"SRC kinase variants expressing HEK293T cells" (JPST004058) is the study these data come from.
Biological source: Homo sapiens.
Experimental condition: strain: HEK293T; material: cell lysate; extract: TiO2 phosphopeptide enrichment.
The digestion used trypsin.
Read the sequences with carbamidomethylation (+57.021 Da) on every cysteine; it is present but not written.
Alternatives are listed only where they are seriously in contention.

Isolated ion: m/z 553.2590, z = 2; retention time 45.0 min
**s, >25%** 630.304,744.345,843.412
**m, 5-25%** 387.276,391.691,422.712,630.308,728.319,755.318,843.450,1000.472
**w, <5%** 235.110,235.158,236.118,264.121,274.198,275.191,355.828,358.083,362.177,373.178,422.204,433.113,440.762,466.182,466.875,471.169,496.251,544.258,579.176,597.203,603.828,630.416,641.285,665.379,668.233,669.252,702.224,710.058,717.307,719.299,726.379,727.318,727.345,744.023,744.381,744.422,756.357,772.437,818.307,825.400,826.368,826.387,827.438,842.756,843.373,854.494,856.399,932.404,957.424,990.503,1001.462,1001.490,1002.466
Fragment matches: 235.110 is a2 | 358.083 is int(NY(+79.97)) | 362.177 is b3 | 387.276 is y3 | 422.204 is y6^2 | 471.169 is int(NY(+79.97)L) | 544.258 is parent-H2O^2 | 630.304 is y4 | 702.224 is b5-NH3 | 727.318 is y5-NH3 | 744.345 is y5 | 826.387 is y6-NH3 | 843.412 is y6
Candidate peptides:
  DFVNY(+79.97)LVR (confidence 98%)
Modifications: phosphorylation on Y5
Chemical formula: C48H73N12O16P
Monoisotopic mass: 1104.5005 Da
Explained intensity: 57%
Protein's organism: Homo sapiens
Neutral mass: 1104.503 Da
Order not fixed by the main ion series: D1-F2, L6-R8